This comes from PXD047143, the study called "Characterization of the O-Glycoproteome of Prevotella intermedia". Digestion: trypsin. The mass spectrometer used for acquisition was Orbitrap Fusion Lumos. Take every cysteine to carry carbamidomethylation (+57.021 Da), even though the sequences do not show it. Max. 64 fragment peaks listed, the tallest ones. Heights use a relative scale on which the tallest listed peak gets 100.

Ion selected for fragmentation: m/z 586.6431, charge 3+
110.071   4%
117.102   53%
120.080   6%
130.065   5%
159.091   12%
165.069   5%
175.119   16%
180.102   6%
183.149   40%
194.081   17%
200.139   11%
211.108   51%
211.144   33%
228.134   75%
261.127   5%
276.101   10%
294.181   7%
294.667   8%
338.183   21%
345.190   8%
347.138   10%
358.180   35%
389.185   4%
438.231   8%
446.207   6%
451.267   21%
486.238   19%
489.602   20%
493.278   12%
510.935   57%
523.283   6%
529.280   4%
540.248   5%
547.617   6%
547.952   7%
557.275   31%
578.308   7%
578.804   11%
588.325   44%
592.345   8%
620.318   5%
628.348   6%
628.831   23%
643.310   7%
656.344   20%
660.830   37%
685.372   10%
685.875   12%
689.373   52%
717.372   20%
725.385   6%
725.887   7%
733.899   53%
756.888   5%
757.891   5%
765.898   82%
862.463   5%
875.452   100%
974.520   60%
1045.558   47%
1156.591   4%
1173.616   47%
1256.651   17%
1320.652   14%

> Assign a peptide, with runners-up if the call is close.
VQPLM[Oxidation]QAVWTHLYR
Match confidence: 0.99
Also possible: none

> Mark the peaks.
imm H (110.07), imm W (159.09), y1 (175.12), int PL-28 (183.15), a2 (200.14), b2-17 (211.11), int PL (211.14), b2 (228.13), int LM[Oxidation] (261.13), int M[Oxidation]Q (276.10), y4^2 (294.67), y2 (338.18), y5^2 (345.19), int M[Oxidation]QA (347.14), int PLM[Oxidation] (358.18), int LM[Oxidation]Q (389.19), y6^2 (438.23), int M[Oxidation]QAV (446.21), y3 (451.27), int QPLM[Oxidation] (486.24), y12^3 (510.94), y8^2 (523.28), int PLM[Oxidation]QA (557.28), y9-18^2 (578.31), y9-17^2 (578.80), y4 (588.33), y10-64^2 (628.83), int PLM[Oxidation]QAV (656.34), y10^2 (660.83), y11-64^2 (685.37), y11-64^2 iso1 (685.88), y5 (689.37), y11^2 (717.37), y12-64^2 (733.90), y12-18^2 (756.89), y12^2 (765.90), y6 (875.45), y7 (974.52), y8 (1045.56), y9-17 (1156.59), y9 (1173.62), y10-64 (1256.65), y10 (1320.65)